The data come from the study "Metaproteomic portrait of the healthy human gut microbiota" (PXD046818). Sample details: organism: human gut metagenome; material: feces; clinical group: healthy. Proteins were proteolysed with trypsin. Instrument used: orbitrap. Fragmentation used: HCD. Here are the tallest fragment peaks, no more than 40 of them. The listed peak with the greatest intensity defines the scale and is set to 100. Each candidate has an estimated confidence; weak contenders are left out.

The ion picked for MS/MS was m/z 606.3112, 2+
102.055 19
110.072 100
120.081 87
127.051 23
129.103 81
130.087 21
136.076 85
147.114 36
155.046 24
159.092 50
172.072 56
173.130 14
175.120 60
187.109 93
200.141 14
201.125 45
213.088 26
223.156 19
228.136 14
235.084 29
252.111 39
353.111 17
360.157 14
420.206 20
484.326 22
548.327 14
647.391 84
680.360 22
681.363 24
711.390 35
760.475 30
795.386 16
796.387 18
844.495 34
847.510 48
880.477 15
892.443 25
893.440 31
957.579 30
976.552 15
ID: GNESIYLLM[Oxidation]R
How sure: 90%
Calculated monoisotopic mass: 1210.6016 Da
Mass error: +5.1 ppm
Explained intensity: 31%
Bonds covered: 4 of 9
Precursor neutral mass: 1210.608 Da
Order not fixed by the main ion series: G1-N2, E3-I5, L7-M9
Peak annotations: 136.076 Y immonium, 647.391 y5-CH4SO, 175.120 y1, 172.072 b2, 711.390 y5, 760.475 y6-CH4SO, 155.046 b2-NH3, 484.326 y4-CH4SO, 102.055 E immonium, 976.552 y8-CH4SO, 548.327 y4